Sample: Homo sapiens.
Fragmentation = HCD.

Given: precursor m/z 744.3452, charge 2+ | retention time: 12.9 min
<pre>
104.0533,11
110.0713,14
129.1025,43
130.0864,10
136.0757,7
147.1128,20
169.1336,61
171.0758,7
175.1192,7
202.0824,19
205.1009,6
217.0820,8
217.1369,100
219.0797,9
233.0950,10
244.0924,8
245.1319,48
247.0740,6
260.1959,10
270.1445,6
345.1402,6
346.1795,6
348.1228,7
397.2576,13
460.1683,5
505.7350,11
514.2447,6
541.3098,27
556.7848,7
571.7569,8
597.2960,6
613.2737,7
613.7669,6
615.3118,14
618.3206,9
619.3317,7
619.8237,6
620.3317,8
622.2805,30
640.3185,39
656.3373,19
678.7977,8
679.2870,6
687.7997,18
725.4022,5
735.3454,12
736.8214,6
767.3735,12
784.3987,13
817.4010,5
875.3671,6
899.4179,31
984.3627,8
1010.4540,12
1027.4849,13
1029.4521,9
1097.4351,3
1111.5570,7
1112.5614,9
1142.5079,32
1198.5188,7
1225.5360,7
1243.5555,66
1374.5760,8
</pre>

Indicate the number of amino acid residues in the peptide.
13 residues long.

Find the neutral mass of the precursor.
M = (m/z − 1.00728) × 2 = 1486.676 Da.

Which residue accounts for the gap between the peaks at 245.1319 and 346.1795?
The match is threonine (T): gap 101.0476, residue mass 101.0477.

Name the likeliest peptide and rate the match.
IMTDQDQDGSHIK 0.99

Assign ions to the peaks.
ion	m/z
a2	217.14
y11	1243.56
b2	245.13
y1-18	129.10
y10	1142.51
y8	899.42
y11^2+	622.28
y5	541.31
y1	147.11
y6	656.34
y12^2+	687.80
imm H	110.07
y3	397.26
y9	1027.48
y7	784.40
p-18^2+	735.35
y7-17	767.37
y9-17	1010.45
y9-17^2+	505.74
imm M	104.05
y2	260.20
internal MT	233.10
y1-17	130.09
y10^2+	571.76
y12-18^2+	678.80
internal DQ	244.09
internal TD	217.08
y11-18	1225.54
internal MTD	348.12
y11-18^2+	613.27
b3	346.18
internal TDQ	345.14
y12-17^2+	679.29
y11-17^2+	613.77
y9^2+	514.24
internal MT-28	205.10
internal TDQD	460.17

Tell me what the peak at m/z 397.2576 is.
mz=397.2576; ion=y3; description=the last 3 residues (HIK), charge 1+

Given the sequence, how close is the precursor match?
The computed m/z is 744.3434; the error is therefore +2.4 ppm.

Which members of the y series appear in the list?
y1, y2, y3, y5, y6, y7, y8, y9, y10, y11 and y12.

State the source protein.
DNA topoisomerase 2-alpha (TOP2A, P11388), residues 538 to 550 (not unique: other genes encoding it, 1).